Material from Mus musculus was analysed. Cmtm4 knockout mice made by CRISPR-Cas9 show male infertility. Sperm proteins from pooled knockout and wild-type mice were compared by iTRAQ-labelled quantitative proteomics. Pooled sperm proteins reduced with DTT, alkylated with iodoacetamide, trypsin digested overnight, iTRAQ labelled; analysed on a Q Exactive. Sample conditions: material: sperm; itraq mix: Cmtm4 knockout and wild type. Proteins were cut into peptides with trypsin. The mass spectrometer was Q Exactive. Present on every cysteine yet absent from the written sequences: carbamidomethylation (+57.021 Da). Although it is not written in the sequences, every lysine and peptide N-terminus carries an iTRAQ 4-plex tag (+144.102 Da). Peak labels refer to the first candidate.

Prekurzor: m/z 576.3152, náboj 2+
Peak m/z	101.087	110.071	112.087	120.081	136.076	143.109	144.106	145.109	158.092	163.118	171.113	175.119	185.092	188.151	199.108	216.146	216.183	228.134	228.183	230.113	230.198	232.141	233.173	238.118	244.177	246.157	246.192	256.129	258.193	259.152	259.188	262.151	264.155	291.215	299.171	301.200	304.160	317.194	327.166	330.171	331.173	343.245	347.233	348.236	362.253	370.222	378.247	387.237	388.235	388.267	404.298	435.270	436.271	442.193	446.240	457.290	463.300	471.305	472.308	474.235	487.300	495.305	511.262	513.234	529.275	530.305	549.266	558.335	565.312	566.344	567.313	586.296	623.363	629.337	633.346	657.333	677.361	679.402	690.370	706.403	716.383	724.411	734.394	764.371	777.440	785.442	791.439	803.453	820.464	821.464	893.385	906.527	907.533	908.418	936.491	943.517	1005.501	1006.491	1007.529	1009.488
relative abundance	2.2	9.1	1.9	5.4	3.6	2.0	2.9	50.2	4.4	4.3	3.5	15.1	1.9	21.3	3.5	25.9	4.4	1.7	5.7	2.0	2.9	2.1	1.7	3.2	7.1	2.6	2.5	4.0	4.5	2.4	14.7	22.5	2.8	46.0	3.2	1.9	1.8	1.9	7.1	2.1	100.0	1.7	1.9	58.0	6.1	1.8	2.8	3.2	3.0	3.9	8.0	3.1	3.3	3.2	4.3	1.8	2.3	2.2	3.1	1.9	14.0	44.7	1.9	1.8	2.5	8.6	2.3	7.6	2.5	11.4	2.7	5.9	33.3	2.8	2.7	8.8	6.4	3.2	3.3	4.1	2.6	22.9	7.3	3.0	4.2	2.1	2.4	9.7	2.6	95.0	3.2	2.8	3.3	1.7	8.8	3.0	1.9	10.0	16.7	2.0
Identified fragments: {"291.22": "y1", "348.24": "y2", "495.31": "y3", "566.34": "y4", "623.36": "y5", "724.41": "y6", "821.46": "y7", "936.49": "y8", "216.15": "b1", "331.17": "b2", "529.28": "b4", "586.30": "b5", "657.33": "b6", "706.40": "y6-H2O", "803.45": "y7-H2O", "511.26": "b4-H2O", "188.15": "a1", "629.34": "a6", "567.31": "parent-H2O^2+", "171.11": "int(PT-CO)", "199.11": "int(PT)", "230.11": "int(TGA)", "238.12": "int(PTG-H2O)", "256.13": "int(PTG)", "327.17": "int(PTGA)", "474.24": "int(PTGAF)", "120.08": "imm. F", "145.11": "tag ion"}
Call: ADPTGAFGK (99%)
Elemental formula: C46[13C]6H82N12[15N]2O15
Calculated mass: 1150.6226 Da
Precursor error: -5.9 ppm
Share of listed intensity explained: 65%
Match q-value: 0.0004
Protein: Peroxiredoxin-5, mitochondrial (Prdx5, P99029)
Position in protein: 147-155
Order taken from the database: none